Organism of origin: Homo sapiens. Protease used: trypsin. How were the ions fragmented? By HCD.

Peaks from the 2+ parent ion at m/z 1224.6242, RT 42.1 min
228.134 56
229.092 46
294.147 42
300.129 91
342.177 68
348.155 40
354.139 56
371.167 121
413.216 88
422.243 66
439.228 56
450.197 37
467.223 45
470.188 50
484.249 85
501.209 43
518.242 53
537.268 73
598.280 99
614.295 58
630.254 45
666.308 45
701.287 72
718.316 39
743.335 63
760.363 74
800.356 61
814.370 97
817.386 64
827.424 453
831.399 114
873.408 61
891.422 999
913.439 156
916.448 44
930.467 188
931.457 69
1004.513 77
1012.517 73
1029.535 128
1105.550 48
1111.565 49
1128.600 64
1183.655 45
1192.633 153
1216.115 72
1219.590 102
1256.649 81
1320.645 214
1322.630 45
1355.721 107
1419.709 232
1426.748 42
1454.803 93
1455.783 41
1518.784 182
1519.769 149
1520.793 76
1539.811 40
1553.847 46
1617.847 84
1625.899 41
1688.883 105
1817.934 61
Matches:
#1 INNAAFEAVVVTNTIPQEDKM[Oxidation]K [high]
PTMs: oxidation on M21; Chemical formula: C106H174N28O36S; Error: -1.1 ppm; Share of listed intensity explained: 80%; Precursor neutral mass: 2447.234 Da; Stretches of unproven order: I1-N2, P16-Q17, M21-K22
Peaks accounted for:
228.134 56 b2
229.092 46 internal NN
294.147 42 y2
300.129 91 internal NNA
342.177 68 b3
348.155 40 internal AFE
354.139 56 ?
371.167 121 internal NNAA
413.216 88 b4
422.243 66 y3
439.228 56 ?
450.197 37 ?
467.223 45 b5-NH3
470.188 50 internal PQED
484.249 85 b5
501.209 43 ?
518.242 53 ?
537.268 73 y4
598.280 99 internal PQEDK
614.295 58 b6-NH3
630.254 45 ?
666.308 45 y5
701.287 72 ?
718.316 39 ?
743.335 63 b7-NH3
760.363 74 b7
800.356 61 ?
814.370 97 b8-NH3
817.386 64 ?
827.424 453 y7-CH4SO
831.399 114 b8
873.408 61 y7-H2O
891.422 999 y7
913.439 156 b9-NH3
916.448 44 ?
930.467 188 b9
931.457 69 ?
1004.513 77 y8
1012.517 73 b10-NH3
1029.535 128 b10
1105.550 48 y9
1111.565 49 b11-NH3
1128.600 64 b11
1183.655 45 ?
1192.633 153 ?
1216.115 72 p-NH3++
1219.590 102 y10
1256.649 81 y11-CH4SO
1320.645 214 y11
1322.630 45 ?
1355.721 107 y12-CH4SO
1419.709 232 y12
1426.748 42 b14-H2O
1454.803 93 ?
1455.783 41 ?
1518.784 182 y13
1519.769 149 ?
1520.793 76 ?
1539.811 40 b15-H2O
1553.847 46 y14-CH4SO
1617.847 84 y14
1625.899 41 ?
1688.883 105 y15
1817.934 61 y16